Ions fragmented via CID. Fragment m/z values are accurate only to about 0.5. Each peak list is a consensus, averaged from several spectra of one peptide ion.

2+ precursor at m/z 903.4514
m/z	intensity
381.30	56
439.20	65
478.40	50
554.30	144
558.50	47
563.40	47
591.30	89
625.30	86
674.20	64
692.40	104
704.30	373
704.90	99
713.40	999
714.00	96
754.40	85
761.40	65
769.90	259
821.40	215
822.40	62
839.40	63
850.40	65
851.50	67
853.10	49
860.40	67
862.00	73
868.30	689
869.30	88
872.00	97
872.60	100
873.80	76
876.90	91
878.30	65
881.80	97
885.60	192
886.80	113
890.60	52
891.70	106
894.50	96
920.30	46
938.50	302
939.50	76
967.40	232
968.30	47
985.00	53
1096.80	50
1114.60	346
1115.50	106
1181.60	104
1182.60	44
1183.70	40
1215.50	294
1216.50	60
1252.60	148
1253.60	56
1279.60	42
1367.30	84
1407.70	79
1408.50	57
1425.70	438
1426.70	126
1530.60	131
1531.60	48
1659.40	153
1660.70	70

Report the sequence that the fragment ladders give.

Converting the precursor at m/z 903.4514 (2+) to neutral mass gives 1804.888 Da.

With water plus a proton (19.018) as the starting point, the y ladder from the C-terminus reads:
y ion 439.20: +420.18 = a gap of unknown composition
y ion 554.30: +115.10 = D
y ion 625.30: +71.00 = A
y ion 754.40: +129.10 = E
y ion 868.30: +113.90 = N
y ion 967.40: +99.10 = V
y ion 1114.60: +147.20 = F
y ion 1215.50: +100.90 = T
y ion 1425.70: +210.20 = a gap, perhaps L/I + P
From the last y ion to the intact peptide (MH+): 380.20 = a gap of unknown composition

Beginning at a proton (1.007), read the b ions from the N-terminus:
b ion 381.30: +380.29 = a gap of unknown composition
b ion 478.40: +97.10 = P
b ion 591.30: +112.90 = L/I
b ion 692.40: +101.10 = T
b ion 839.40: +147.00 = F
b ion 938.50: +99.10 = V
b ion 1181.60: +243.10 = a gap, perhaps D + K/Q, or E + N, or G + W, or R + S
b ion 1252.60: +71.00 = A
b ion 1530.60: +278.00 = a gap, perhaps D + Y, or F + M, or M + M(+15.99)
From the last b ion to the whole peptide (MH+, less water): 257.28 = a gap, perhaps A + W, or E + K/Q, or R + T

Across the two ladders, b 1530.60 to the complement of y 439.20: 162.90 = Y

Together the steps give (380.29 Da)PLTFVNEADY(257.28 Da), with each open stretch written as its mass. I and L are not distinguished.

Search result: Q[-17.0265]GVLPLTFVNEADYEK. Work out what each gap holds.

- Q[-17.0265]GVL: calculated 380.206, observed 380.29
- EK: calculated 257.138, observed 257.28
Total: 1804.888 Da calculated, 1804.888 Da from the precursor.

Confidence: 0.99
Peaks accounted for:
* 381.30 = b4+
* 439.20 = y3+
* 478.40 = b5+
* 554.30 = y4+
* 563.40 = a6+
* 591.30 = b6+
* 625.30 = y5+
* 692.40 = b7+
* 704.30 = y12-H2O++
* 713.40 = y12++
* 754.40 = y6+
* 769.90 = y13++
* 821.40 = b8-H2O+
* 839.40 = b8+
* 850.40 = y7-H2O+
* 868.30 = y7+
* 869.30 = y7+ iso1
* 894.50 = p-H2O++
* 938.50 = b9+
* 939.50 = b9+ iso1
* 967.40 = y8+
* 968.30 = y8+ iso1
* 1114.60 = y9+
* 1115.50 = y9+ iso1
* 1181.60 = b11+
* 1182.60 = b11+ iso1
* 1215.50 = y10+
* 1216.50 = y10+ iso1
* 1252.60 = b12+
* 1253.60 = b12+ iso1
* 1407.70 = y12-H2O+
* 1408.50 = y12-H2O+ iso1
* 1425.70 = y12+
* 1426.70 = y12+ iso1
* 1530.60 = b14+
* 1531.60 = b14+ iso1